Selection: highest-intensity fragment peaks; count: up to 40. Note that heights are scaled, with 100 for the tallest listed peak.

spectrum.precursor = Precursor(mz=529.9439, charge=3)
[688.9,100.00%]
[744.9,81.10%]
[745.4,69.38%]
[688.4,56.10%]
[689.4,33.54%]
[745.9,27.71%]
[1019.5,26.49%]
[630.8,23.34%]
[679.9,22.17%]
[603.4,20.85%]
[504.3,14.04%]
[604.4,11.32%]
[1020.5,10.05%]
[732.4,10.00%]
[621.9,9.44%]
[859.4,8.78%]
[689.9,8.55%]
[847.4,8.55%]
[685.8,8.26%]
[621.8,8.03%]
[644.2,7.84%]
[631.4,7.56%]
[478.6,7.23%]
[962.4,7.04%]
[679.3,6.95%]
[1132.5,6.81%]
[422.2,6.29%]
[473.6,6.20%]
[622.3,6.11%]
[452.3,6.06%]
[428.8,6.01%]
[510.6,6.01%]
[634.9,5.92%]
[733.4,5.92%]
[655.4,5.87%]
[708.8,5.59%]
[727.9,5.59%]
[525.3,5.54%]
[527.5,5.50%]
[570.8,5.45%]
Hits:
1) VLDKLGDDEVRTDL	very high, 99%
PTMs: none; Chemical formula: C67H114N18O26; Mass error: -3.3 ppm; Share of listed intensity explained: 43%; Bond coverage: 10 of 13; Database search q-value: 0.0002; Species: Homo sapiens; Measured neutral mass: 1586.810 Da
Marked peaks: 428.8 b8^2; 504.3 y4; 603.4 y5; 621.9 y11-18^2; 630.8 y11^2; 679.3 y12-18^2; 688.4 y12^2; 732.4 y6; 733.4 y6 isotope; 744.9 y13^2; 847.4 y7; 962.4 y8; 1019.5 y9; 1020.5 y9 isotope; 1132.5 y10

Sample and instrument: The specimen is from Homo sapiens. Conditions of this sample: material: neural retina; clinical group: healthy (no visual impairment). Digested with chymotrypsin. The spectra were recorded on timsTOF Pro 2. Fragments were measured at unit resolution, so match them within 0.5 m/z.